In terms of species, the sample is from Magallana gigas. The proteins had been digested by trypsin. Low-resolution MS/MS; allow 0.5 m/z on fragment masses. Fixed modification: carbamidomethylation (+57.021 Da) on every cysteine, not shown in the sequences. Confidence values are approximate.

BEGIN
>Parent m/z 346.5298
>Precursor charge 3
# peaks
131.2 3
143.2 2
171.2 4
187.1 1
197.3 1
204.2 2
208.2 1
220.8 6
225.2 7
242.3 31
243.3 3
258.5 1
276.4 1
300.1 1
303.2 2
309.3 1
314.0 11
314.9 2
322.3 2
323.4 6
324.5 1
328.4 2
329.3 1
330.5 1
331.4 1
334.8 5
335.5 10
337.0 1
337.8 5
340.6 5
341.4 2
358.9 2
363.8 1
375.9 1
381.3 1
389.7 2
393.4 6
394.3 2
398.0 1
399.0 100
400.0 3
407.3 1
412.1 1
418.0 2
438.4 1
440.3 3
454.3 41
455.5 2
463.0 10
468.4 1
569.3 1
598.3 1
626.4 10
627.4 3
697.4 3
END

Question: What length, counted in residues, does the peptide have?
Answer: 10 residues long.

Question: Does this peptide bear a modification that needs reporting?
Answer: No, there is none to report.

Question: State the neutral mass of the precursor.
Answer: M = (m/z − 1.00728) × 3 = 1036.568 Da.

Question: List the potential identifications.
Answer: LQVAGEVHGK, confident, 99%

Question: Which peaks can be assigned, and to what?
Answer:
m/z 399.0: y8^2
m/z 242.3: b2
m/z 314.0: y6^2
m/z 626.4: y6
m/z 463.0: y9^2
m/z 225.2: b2-NH3
m/z 220.8: y4^2
m/z 627.4: y6 iso1
m/z 440.3: y4
m/z 418.0: b8^2

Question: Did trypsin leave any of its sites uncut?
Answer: None.

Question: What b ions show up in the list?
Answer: b2 and b8.

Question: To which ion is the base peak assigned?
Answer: The peak at m/z 399.0 comes from y8^2, that is, the last 8 residues (VAGEVHGK), charge 2+.